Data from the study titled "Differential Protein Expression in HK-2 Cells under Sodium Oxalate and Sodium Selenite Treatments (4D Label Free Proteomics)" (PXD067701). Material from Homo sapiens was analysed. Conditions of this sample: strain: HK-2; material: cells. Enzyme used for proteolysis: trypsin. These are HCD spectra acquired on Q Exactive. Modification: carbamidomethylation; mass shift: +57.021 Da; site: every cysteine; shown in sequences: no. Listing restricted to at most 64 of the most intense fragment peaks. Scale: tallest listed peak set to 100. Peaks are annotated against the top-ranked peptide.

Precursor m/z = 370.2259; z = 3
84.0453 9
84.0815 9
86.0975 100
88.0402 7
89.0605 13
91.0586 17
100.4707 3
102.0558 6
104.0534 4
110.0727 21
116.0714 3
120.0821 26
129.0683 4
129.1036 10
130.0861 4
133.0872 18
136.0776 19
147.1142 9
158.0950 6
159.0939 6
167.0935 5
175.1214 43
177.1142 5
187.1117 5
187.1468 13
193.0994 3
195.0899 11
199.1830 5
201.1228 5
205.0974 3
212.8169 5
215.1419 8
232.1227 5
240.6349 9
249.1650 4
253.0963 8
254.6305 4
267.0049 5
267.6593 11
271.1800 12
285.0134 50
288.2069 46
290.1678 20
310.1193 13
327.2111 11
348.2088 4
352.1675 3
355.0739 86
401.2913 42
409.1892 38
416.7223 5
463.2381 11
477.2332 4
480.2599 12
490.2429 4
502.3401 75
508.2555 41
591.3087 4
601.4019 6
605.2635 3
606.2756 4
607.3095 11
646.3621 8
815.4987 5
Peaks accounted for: {"immonium L/I": 86.0975, "y4": 502.3401, "y2": 288.2069, "y1": 175.1214, "y3": 401.2913, "b5": 508.2555, "b4": 409.1892, "immonium H": 110.0727, "internal-TL-CO": 187.1468, "internal-GHD": 310.1193, "a5": 480.2599, "y2-NH3": 271.1800, "internal-GH": 195.0899, "a2": 129.1036, "internal-HD": 253.0963, "internal-TL": 215.1419, "immonium D": 88.0402, "y5": 601.4019, "y1-NH3": 158.0950, "y7": 815.4987, "internal-GH-CO": 167.0935, "b5-H2O": 490.2429, "b5(2+)": 254.6305, "internal-HDV": 352.1675, "b4(2+)": 205.0974}
Peptide: VGHDVVTLLR
Estimated confidence: 0.99
Other contenders: none
Elemental formula: C49H85N15O14; Theoretical neutral mass: 1107.6400 Da; Explained intensity: 55%; Bond coverage: 7 of 9; Source protein: Hexokinase-1 (HK1, P19367); Taxon: Homo sapiens; Precursor neutral mass: 1107.656 Da